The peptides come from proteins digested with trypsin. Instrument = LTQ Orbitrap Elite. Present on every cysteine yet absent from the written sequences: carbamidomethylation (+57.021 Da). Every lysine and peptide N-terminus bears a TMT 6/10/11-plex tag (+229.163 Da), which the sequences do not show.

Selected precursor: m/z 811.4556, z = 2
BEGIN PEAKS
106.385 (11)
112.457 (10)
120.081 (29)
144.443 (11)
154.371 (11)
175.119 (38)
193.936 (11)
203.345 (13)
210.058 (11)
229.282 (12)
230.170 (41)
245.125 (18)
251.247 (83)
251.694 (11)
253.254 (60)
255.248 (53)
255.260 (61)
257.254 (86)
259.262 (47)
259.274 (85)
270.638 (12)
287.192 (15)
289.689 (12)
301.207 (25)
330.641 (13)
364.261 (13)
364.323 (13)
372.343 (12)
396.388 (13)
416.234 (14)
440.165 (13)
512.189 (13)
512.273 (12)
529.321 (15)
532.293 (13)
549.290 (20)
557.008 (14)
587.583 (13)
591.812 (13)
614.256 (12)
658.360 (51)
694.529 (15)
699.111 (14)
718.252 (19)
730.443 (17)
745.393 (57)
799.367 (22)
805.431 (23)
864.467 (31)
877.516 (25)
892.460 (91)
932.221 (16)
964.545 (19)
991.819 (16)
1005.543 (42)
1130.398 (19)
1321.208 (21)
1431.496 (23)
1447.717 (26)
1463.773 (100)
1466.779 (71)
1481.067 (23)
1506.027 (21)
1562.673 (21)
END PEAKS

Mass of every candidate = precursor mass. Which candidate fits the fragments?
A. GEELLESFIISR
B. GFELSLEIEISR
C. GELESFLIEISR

C, sequence GELESFLIEISR. Matching the b and y ions to the spectrum gives 5 for A, 3 for B and 11 for C.

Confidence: secure, 99%
Fragment matches: 175.119 = y1; 730.443 = y6; 877.516 = y7; 964.545 = y8; 287.192 = b1; 416.234 = b2; 529.321 = b3; 658.360 = b4; 745.393 = b5; 892.460 = b6; 1005.543 = b7; 245.125 = y2-NH3; 864.467 = a6; 120.081 = F immonium; 230.170 = tag ion